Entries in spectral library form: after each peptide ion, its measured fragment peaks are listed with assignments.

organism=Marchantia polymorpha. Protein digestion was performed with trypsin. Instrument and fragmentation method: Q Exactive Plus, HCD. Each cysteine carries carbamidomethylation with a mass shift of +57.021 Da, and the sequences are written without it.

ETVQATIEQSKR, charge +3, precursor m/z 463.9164
1) productMz: 100.076 | height: 6.6
2) productMz: 101.071 | height: 23.0 | label: immonium Q
3) productMz: 102.055 | height: 24.2 | label: a1
4) productMz: 117.102 | height: 9.2
5) productMz: 120.081 | height: 19.8
6) productMz: 127.086 | height: 6.9
7) productMz: 129.066 | height: 27.9
8) productMz: 129.102 | height: 95.5
9) productMz: 130.086 | height: 6.8
10) productMz: 136.075 | height: 19.2
11) productMz: 140.070 | height: 26.8
12) productMz: 143.118 | height: 31.1
13) productMz: 145.097 | height: 9.1
14) productMz: 147.113 | height: 18.9
15) productMz: 152.070 | height: 9.9
16) productMz: 155.081 | height: 14.8
17) productMz: 158.092 | height: 6.6 | label: y1-NH3
18) productMz: 171.113 | height: 12.3
19) productMz: 173.092 | height: 10.1
20) productMz: 173.128 | height: 18.3
21) productMz: 175.119 | height: 75.2 | label: y1
22) productMz: 181.097 | height: 8.7
23) productMz: 183.149 | height: 8.1
24) productMz: 185.092 | height: 23.6
25) productMz: 186.124 | height: 8.0
26) productMz: 187.144 | height: 30.0
27) productMz: 195.076 | height: 13.1
28) productMz: 199.107 | height: 9.5
29) productMz: 200.103 | height: 8.0
30) productMz: 201.123 | height: 8.4
31) productMz: 203.102 | height: 11.9 | label: a2
32) productMz: 212.103 | height: 10.6
33) productMz: 213.087 | height: 23.5 | label: b2-H2O
34) productMz: 215.138 | height: 23.4
35) productMz: 226.155 | height: 17.1
36) productMz: 228.134 | height: 26.7
37) productMz: 228.170 | height: 9.1
38) productMz: 229.129 | height: 8.2
39) productMz: 231.116 | height: 11.3
40) productMz: 240.097 | height: 25.2
41) productMz: 243.133 | height: 9.0
42) productMz: 244.165 | height: 39.2
43) productMz: 249.159 | height: 6.5
44) productMz: 258.108 | height: 7.2
45) productMz: 266.113 | height: 31.0
46) productMz: 266.148 | height: 14.4
47) productMz: 268.165 | height: 14.7
48) productMz: 278.149 | height: 43.6
49) productMz: 288.203 | height: 17.9
50) productMz: 294.143 | height: 16.9
51) productMz: 296.159 | height: 15.6
52) productMz: 312.152 | height: 11.5 | label: b3-H2O
53) productMz: 315.172 | height: 16.3 | label: y5-H2O^2
54) productMz: 324.176 | height: 11.2 | label: y5^2
55) productMz: 329.181 | height: 9.9 | label: int. TVQ
56) productMz: 335.171 | height: 10.9
57) productMz: 348.192 | height: 20.6
58) productMz: 351.204 | height: 11.6
59) productMz: 360.029 | height: 7.3
60) productMz: 361.025 | height: 34.3
61) productMz: 380.718 | height: 23.6 | label: y6^2
62) productMz: 390.246 | height: 17.9 | label: y3
63) productMz: 405.712 | height: 11.2
64) productMz: 406.211 | height: 15.2
65) productMz: 415.232 | height: 11.9
66) productMz: 418.209 | height: 7.0
67) productMz: 423.738 | height: 7.9
68) productMz: 427.728 | height: 12.1
69) productMz: 431.085 | height: 30.7
70) productMz: 431.244 | height: 30.7 | label: y7^2
71) productMz: 448.230 | height: 9.7
72) productMz: 454.697 | height: 9.2
73) productMz: 455.186 | height: 13.7
74) productMz: 455.249 | height: 8.9
75) productMz: 457.251 | height: 27.3
76) productMz: 466.760 | height: 64.1 | label: y8^2
77) productMz: 513.271 | height: 11.8
78) productMz: 518.305 | height: 36.7 | label: y4
79) productMz: 521.785 | height: 47.8 | label: y9-H2O^2
80) productMz: 522.277 | height: 100.0 | label: y9-NH3^2
81) productMz: 530.792 | height: 19.9 | label: y9^2
82) productMz: 562.804 | height: 11.6
83) productMz: 577.269 | height: 10.5
84) productMz: 579.273 | height: 9.2
85) productMz: 629.335 | height: 8.1 | label: y5-H2O
86) productMz: 630.321 | height: 9.4
87) productMz: 647.346 | height: 77.7 | label: y5
88) productMz: 651.308 | height: 8.6
89) productMz: 652.312 | height: 12.0
90) productMz: 669.333 | height: 7.9
91) productMz: 683.365 | height: 7.1
92) productMz: 699.370 | height: 9.0
93) productMz: 756.331 | height: 28.5
94) productMz: 760.427 | height: 29.8 | label: y6
95) productMz: 780.417 | height: 7.2
96) productMz: 829.445 | height: 7.1
97) productMz: 836.376 | height: 15.6
98) productMz: 837.375 | height: 30.9
99) productMz: 861.473 | height: 29.4 | label: y7
100) productMz: 932.515 | height: 21.4 | label: y8
Match confidence: 99%

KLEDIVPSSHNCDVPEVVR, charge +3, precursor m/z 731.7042
1) productMz: 101.071 | height: 8.2
2) productMz: 102.055 | height: 7.9 | label: immonium E
3) productMz: 105.066 | height: 6.2
4) productMz: 110.071 | height: 34.0 | label: immonium H
5) productMz: 113.506 | height: 6.2
6) productMz: 117.065 | height: 5.9
7) productMz: 118.069 | height: 11.6
8) productMz: 120.081 | height: 17.3
9) productMz: 129.102 | height: 96.4
10) productMz: 130.086 | height: 8.3
11) productMz: 136.075 | height: 49.5
12) productMz: 143.118 | height: 14.7
13) productMz: 147.113 | height: 15.2
14) productMz: 157.133 | height: 6.2
15) productMz: 159.091 | height: 7.0
16) productMz: 171.113 | height: 9.0
17) productMz: 173.092 | height: 7.0
18) productMz: 173.128 | height: 19.2
19) productMz: 175.086 | height: 6.8
20) productMz: 175.119 | height: 26.2 | label: y1
21) productMz: 177.535 | height: 6.9
22) productMz: 185.164 | height: 30.8
23) productMz: 186.087 | height: 7.4
24) productMz: 193.097 | height: 12.3
25) productMz: 201.123 | height: 27.0
26) productMz: 211.092 | height: 6.1
27) productMz: 213.159 | height: 12.6
28) productMz: 216.098 | height: 13.7
29) productMz: 227.102 | height: 14.2
30) productMz: 228.133 | height: 6.3
31) productMz: 229.118 | height: 6.9
32) productMz: 242.185 | height: 8.4 | label: b2
33) productMz: 245.075 | height: 10.8
34) productMz: 246.124 | height: 9.2
35) productMz: 262.120 | height: 10.8
36) productMz: 265.116 | height: 6.1
37) productMz: 274.121 | height: 12.5
38) productMz: 314.207 | height: 6.8
39) productMz: 340.186 | height: 7.2
40) productMz: 358.159 | height: 21.9 | label: int. LED
41) productMz: 404.212 | height: 9.2
42) productMz: 405.223 | height: 9.4
43) productMz: 409.182 | height: 6.2 | label: int. PSSH
44) productMz: 417.258 | height: 6.1
45) productMz: 443.242 | height: 7.4
46) productMz: 472.199 | height: 6.3
47) productMz: 534.266 | height: 6.5
48) productMz: 540.290 | height: 6.4
49) productMz: 585.285 | height: 8.0
50) productMz: 587.768 | height: 6.6
51) productMz: 595.787 | height: 15.7
52) productMz: 599.349 | height: 30.7 | label: b5
53) productMz: 612.790 | height: 11.7 | label: y10^2
54) productMz: 613.308 | height: 8.7
55) productMz: 631.794 | height: 20.4
56) productMz: 698.412 | height: 34.8 | label: b6
57) productMz: 699.406 | height: 15.6
58) productMz: 710.351 | height: 6.9
59) productMz: 711.380 | height: 7.7
60) productMz: 714.372 | height: 6.6
61) productMz: 722.852 | height: 21.5
62) productMz: 726.028 | height: 18.2 | label: prec-NH3^3
63) productMz: 739.836 | height: 15.0 | label: b13-NH3^2
64) productMz: 743.420 | height: 8.7
65) productMz: 748.222 | height: 7.1
66) productMz: 748.350 | height: 100.0 | label: b13^2
67) productMz: 765.348 | height: 15.0
68) productMz: 797.880 | height: 29.1 | label: b14^2
69) productMz: 805.376 | height: 6.8
70) productMz: 807.411 | height: 14.0
71) productMz: 813.443 | height: 11.4 | label: y7
72) productMz: 818.383 | height: 6.1
73) productMz: 848.421 | height: 6.2
74) productMz: 851.392 | height: 7.5
75) productMz: 854.927 | height: 6.9
76) productMz: 860.426 | height: 8.9
77) productMz: 862.421 | height: 6.3
78) productMz: 878.436 | height: 8.0
79) productMz: 894.436 | height: 7.8
80) productMz: 904.443 | height: 7.3
81) productMz: 949.458 | height: 8.0
82) productMz: 951.490 | height: 7.1
83) productMz: 973.472 | height: 14.3 | label: y8
84) productMz: 976.454 | height: 18.9 | label: y17^2
85) productMz: 1033.503 | height: 8.8
86) productMz: 1063.484 | height: 6.2
87) productMz: 1070.459 | height: 6.5
88) productMz: 1087.520 | height: 25.6 | label: y9
89) productMz: 1088.510 | height: 12.7
90) productMz: 1090.494 | height: 6.9
91) productMz: 1091.461 | height: 7.2
92) productMz: 1149.502 | height: 12.4
93) productMz: 1174.515 | height: 15.1
94) productMz: 1189.541 | height: 10.1
95) productMz: 1262.590 | height: 9.1
96) productMz: 1495.690 | height: 26.1 | label: b13
97) productMz: 1496.658 | height: 9.3
98) productMz: 1792.907 | height: 7.2
99) productMz: 1894.890 | height: 7.6
100) productMz: 1896.971 | height: 8.9
Match confidence: 99%

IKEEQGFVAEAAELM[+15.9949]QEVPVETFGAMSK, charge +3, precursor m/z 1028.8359
1) productMz: 101.071 | height: 7.5 | label: immonium Q
2) productMz: 101.146 | height: 3.0
3) productMz: 118.502 | height: 6.2
4) productMz: 120.080 | height: 10.7 | label: immonium F
5) productMz: 129.102 | height: 12.7 | label: y1-H2O
6) productMz: 130.085 | height: 3.6 | label: y1-NH3
7) productMz: 136.075 | height: 11.5
8) productMz: 140.852 | height: 3.8
9) productMz: 141.220 | height: 3.4
10) productMz: 147.112 | height: 6.9 | label: y1
11) productMz: 155.080 | height: 4.2
12) productMz: 169.096 | height: 3.2
13) productMz: 169.133 | height: 6.1 | label: int. VP-CO
14) productMz: 170.560 | height: 3.1
15) productMz: 175.118 | height: 6.3
16) productMz: 182.880 | height: 3.3
17) productMz: 197.127 | height: 4.7 | label: int. VP
18) productMz: 201.123 | height: 5.0
19) productMz: 211.144 | height: 4.8
20) productMz: 212.102 | height: 4.1
21) productMz: 215.137 | height: 3.9
22) productMz: 232.139 | height: 4.0
23) productMz: 234.142 | height: 5.9 | label: y2
24) productMz: 258.107 | height: 8.2 | label: int. EQ
25) productMz: 266.446 | height: 3.2
26) productMz: 271.177 | height: 3.5
27) productMz: 272.122 | height: 5.1 | label: int. AEA
28) productMz: 276.099 | height: 8.7 | label: int. M[+15.9949]Q
29) productMz: 287.132 | height: 5.8
30) productMz: 326.170 | height: 7.7 | label: int. EVP
31) productMz: 357.177 | height: 8.1 | label: int. QEV
32) productMz: 365.183 | height: 3.5 | label: y3
33) productMz: 404.322 | height: 3.4
34) productMz: 405.139 | height: 8.9 | label: int. M[+15.9949]QE
35) productMz: 419.656 | height: 4.6
36) productMz: 427.213 | height: 3.6 | label: int. PVET
37) productMz: 454.066 | height: 3.1
38) productMz: 473.754 | height: 3.3
39) productMz: 474.499 | height: 4.4
40) productMz: 487.172 | height: 3.5
41) productMz: 493.241 | height: 8.1 | label: y5
42) productMz: 500.396 | height: 3.2
43) productMz: 533.763 | height: 12.6 | label: y10^2
44) productMz: 545.769 | height: 4.0
45) productMz: 554.255 | height: 4.1
46) productMz: 568.276 | height: 4.4
47) productMz: 640.314 | height: 6.6 | label: y6
48) productMz: 644.571 | height: 3.3
49) productMz: 685.344 | height: 3.4 | label: b6
50) productMz: 701.842 | height: 8.4 | label: b13^2
51) productMz: 702.336 | height: 10.4
52) productMz: 735.861 | height: 4.2
53) productMz: 741.356 | height: 6.9 | label: y7
54) productMz: 818.401 | height: 5.6
55) productMz: 832.413 | height: 9.0 | label: b7
56) productMz: 833.395 | height: 4.7 | label: y15-NH3^2
57) productMz: 853.415 | height: 7.6
58) productMz: 870.396 | height: 12.7 | label: y8
59) productMz: 901.748 | height: 4.1
60) productMz: 914.441 | height: 4.5
61) productMz: 922.971 | height: 12.5
62) productMz: 931.473 | height: 12.7 | label: b8
63) productMz: 960.455 | height: 4.5 | label: b17^2
64) productMz: 999.380 | height: 4.6
65) productMz: 1002.494 | height: 9.6
66) productMz: 1010.493 | height: 4.2
67) productMz: 1017.478 | height: 4.1
68) productMz: 1048.495 | height: 6.9 | label: y10-H2O
69) productMz: 1065.457 | height: 4.2
70) productMz: 1066.518 | height: 100.0 | label: y10
71) productMz: 1067.077 | height: 3.5
72) productMz: 1072.518 | height: 4.3
73) productMz: 1073.493 | height: 4.8
74) productMz: 1074.519 | height: 5.3
75) productMz: 1117.505 | height: 8.5
76) productMz: 1131.558 | height: 6.2 | label: b10
77) productMz: 1165.584 | height: 24.7 | label: y11
78) productMz: 1202.592 | height: 5.8 | label: b11
79) productMz: 1216.581 | height: 8.6
80) productMz: 1217.603 | height: 4.1
81) productMz: 1273.624 | height: 8.8 | label: b12
82) productMz: 1294.617 | height: 10.7 | label: y12
83) productMz: 1372.664 | height: 13.1
84) productMz: 1402.649 | height: 8.0
85) productMz: 1422.662 | height: 5.4
86) productMz: 1515.732 | height: 7.3
87) productMz: 1572.800 | height: 6.0
88) productMz: 1650.660 | height: 4.1
89) productMz: 1896.779 | height: 5.4
90) productMz: 2654.153 | height: 4.1
Match confidence: 99%